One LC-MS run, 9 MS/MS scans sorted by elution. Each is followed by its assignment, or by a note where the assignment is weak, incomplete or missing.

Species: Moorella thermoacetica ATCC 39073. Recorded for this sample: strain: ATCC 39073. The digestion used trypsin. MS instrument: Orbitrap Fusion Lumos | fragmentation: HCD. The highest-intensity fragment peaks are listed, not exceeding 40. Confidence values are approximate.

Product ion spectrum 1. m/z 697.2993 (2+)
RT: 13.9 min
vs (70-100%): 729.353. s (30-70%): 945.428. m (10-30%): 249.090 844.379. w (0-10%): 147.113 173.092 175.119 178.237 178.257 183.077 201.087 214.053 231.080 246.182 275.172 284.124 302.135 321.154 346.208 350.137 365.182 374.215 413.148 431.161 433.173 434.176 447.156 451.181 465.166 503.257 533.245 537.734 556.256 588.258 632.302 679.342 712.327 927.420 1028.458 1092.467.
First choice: EATM[Oxidation]TDPEEAQR (0.99)
Modified residues: oxidation on M4 | Calculated mass: 1392.5827 Da | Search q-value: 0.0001 | Precursor neutral mass: 1392.584 Da | Order not fixed by the main ion series: E1-A2, A10-Q11
Ions assigned:
a2 173.092
y1 175.119
b2-H2O 183.077
b2 201.087
int TM[Oxidation]-H2O 231.080
int TM[Oxidation] 249.090
b3-H2O 284.124
b3 302.135
int TM[Oxidation]T 350.137
y6++ 365.182
y3 374.215
b4-H2O 431.161
int TM[Oxidation]TD 465.166
y4 503.257
y9-H2O++ 537.734
y10-H2O++ 588.258
y5 632.302
y6-NH3 712.327
y6 729.353
y7 844.379
y8-H2O 927.420
y8 945.428
y9 1092.467

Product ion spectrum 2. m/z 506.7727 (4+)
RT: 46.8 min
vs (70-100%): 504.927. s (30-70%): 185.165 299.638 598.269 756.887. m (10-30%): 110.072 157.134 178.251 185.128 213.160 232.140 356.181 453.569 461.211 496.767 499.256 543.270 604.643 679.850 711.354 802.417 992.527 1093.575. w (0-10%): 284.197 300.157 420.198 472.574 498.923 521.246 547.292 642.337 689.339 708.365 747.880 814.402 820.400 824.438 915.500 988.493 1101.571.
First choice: VLALDPGHQTPALIHNDGR (0.99)
Modified residues: none | Calculated mass: 2023.0599 Da | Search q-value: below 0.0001 | Precursor neutral mass: 2023.062 Da | Order not fixed by the main ion series: H8-Q9, P11-A12, N16-D17, G18-R19
Ions assigned:
imm. H 110.072
int LA-CO 157.134
int LA 185.128
a2 185.165
b2 213.160
y2 232.140
b3 284.197
y5++ 299.638
int ALD 300.157
y6++ 356.181
int PGHQ 420.198
y12+++ 453.569
y4 461.211
y13+++ 472.574
y9++ 496.767
y14+++ 504.927
int PGHQT 521.246
y15+++ 543.270
y10++ 547.292
y5 598.269
y17+++ 604.643
y18+++ 642.337
y12++ 679.850
y13++ 708.365
y6 711.354
y14-H2O++ 747.880
y14++ 756.887
y15++ 814.402
y7 824.438
y9 992.527
y10 1093.575

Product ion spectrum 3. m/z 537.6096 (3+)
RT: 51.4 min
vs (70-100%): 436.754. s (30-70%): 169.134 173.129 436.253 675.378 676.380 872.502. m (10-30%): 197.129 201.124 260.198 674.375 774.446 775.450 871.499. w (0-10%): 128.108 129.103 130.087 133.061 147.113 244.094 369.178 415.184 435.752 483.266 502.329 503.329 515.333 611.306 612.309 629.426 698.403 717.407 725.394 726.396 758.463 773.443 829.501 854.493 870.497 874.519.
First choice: RPC[Carbamidomethyl]PLIDNPEMLR (0.60)
Precursor neutral mass: 1609.807 Da
Ions assigned: -

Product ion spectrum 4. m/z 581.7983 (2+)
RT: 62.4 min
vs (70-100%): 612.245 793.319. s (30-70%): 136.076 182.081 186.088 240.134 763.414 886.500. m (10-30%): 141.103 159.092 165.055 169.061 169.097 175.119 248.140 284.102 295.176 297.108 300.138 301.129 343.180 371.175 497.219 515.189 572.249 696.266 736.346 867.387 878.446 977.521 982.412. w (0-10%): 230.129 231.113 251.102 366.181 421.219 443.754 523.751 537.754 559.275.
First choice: GQVDPYWLGK (0.90)
Modified residues: none | Calculated mass: 1161.5819 Da | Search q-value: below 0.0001 | Precursor neutral mass: 1161.582 Da | Order not fixed by the main ion series: G1-Q2, P5-K10
Ions assigned:
imm. Y 136.076
imm. W 159.092
b2-NH3 169.061
b2 186.088
y6 763.414
y7 878.446
y8 977.521
Another precursor seems to contribute: APAMPPGGGMDY, 2+, precursor 582.25. Ions: b2 169.097, y1 182.081, b3 240.134, y2 297.108, b4 371.175, y7 696.266, b9 736.346, y8 793.319, b10 867.387, b11 982.412

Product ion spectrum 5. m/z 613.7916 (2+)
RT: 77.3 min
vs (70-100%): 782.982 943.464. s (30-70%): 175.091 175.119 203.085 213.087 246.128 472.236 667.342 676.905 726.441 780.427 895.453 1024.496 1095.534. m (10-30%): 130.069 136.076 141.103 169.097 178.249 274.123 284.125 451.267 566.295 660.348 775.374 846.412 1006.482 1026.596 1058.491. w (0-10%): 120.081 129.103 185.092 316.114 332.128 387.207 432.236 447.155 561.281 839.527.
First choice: MAEDLTDYLR (0.99)
Modified residues: none | Calculated mass: 1225.5649 Da | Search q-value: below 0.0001 | Precursor neutral mass: 1225.569 Da | Order not fixed by the main ion series: Y8-L9
Ions assigned:
imm. Y 136.076
a2 175.091
y1 175.119
b2 203.085
int AED 316.114
b3 332.128
b4 447.155
y3 451.267
y4 566.295
y5 667.342
y6 780.427
y7 895.453
y8-H2O 1006.482
y8 1024.496
y9 1095.534

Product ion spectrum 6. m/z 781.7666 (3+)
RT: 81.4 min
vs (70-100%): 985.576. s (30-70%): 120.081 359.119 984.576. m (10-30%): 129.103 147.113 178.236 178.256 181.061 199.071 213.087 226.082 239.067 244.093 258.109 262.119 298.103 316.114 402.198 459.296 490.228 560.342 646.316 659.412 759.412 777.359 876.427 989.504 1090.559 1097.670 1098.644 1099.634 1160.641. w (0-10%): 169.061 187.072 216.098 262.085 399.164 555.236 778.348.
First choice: NM[Oxidation]QNFALLQAVGQTNKPVLLK (0.60)
Precursor neutral mass: 2342.278 Da
Ions assigned:
imm. F 120.081
y1-H2O 129.103
y1 147.113
b2 262.085
b20-NH3++ 1090.559
y10 1097.670
Another precursor seems to contribute: EGEFNPDIVTGALAK, 2+, precursor 780.89. Ions: b2 187.072, b3 316.114, y5 459.296, y6 560.342, y7 659.412, y10 984.576

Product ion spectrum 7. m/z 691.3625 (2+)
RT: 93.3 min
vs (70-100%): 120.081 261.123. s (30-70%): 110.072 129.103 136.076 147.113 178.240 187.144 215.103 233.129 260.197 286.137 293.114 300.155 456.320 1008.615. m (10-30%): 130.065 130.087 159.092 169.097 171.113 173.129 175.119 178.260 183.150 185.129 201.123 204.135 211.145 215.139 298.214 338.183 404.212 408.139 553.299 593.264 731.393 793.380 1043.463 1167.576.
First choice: TLFNLSLEEMGK (0.90)
Modified residues: none | Calculated mass: 1380.6959 Da | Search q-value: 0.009 | Precursor neutral mass: 1380.710 Da | Order not fixed by the main ion series: T1-L2, F3-L5, S6-L7, E8-M10
Ions assigned:
imm. F 120.081
y1-H2O 129.103
y1-NH3 130.087
y1 147.113
a2 187.144
y2 204.135
b2 215.139
y5 593.264
y7 793.380
y10 1167.576

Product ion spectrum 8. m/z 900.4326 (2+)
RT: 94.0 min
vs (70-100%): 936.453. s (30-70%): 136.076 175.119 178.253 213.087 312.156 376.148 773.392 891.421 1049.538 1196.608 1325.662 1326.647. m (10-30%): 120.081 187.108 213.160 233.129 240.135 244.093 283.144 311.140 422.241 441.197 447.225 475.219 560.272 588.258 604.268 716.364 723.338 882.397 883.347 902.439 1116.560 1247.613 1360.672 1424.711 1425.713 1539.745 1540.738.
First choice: YPDVEFIYGANLGADR (0.99)
Modified residues: none | Calculated mass: 1798.8526 Da | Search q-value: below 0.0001 | Precursor neutral mass: 1798.851 Da | Order not fixed by the main ion series: Y1-P2, A10-D15
Ions assigned:
imm. F 120.081
imm. Y 136.076
y1 175.119
int PD 213.087
a2 233.129
int GAD 244.093
int PDV 312.156
b3 376.148
int PDVE 441.197
a4 447.225
b4 475.219
b5 604.268
y7 716.364
y8 773.392
parent-H2O++ 891.421
y9 936.453
y10 1049.538
y11 1196.608
y12 1325.662
y13 1424.711
y13 M+1 1425.713
y14 1539.745
y14 M+1 1540.738

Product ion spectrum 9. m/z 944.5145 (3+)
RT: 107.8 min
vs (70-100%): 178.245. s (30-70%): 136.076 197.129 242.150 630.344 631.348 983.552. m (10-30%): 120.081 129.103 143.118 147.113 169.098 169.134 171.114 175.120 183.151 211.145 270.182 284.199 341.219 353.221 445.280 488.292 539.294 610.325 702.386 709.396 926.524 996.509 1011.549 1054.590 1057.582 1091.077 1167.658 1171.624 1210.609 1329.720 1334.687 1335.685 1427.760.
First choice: AAVVFDPYVATNFLGVIAPALAADAVQK (0.90)
Modified residues: none | Calculated mass: 2830.5269 Da | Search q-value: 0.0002 | Precursor neutral mass: 2830.522 Da | Order not fixed by the main ion series: A1-V3, D6-V16, P19-L21, A23-D24, A25-Q27
Ions assigned:
imm. F 120.081
y1-H2O 129.103
imm. Y 136.076
int AV-CO 143.118
y1 147.113
int AP 169.098
int AV 171.114
b3 242.150
int AVV 270.182
int VIA 284.199
b4 341.219
int IAPA 353.221
y4 445.280
b5 488.292
y6 631.348
y7 702.386
y19-H2O++ 926.524
y10 983.552
y11 1054.590
y21-H2O++ 1057.582
y12 1167.658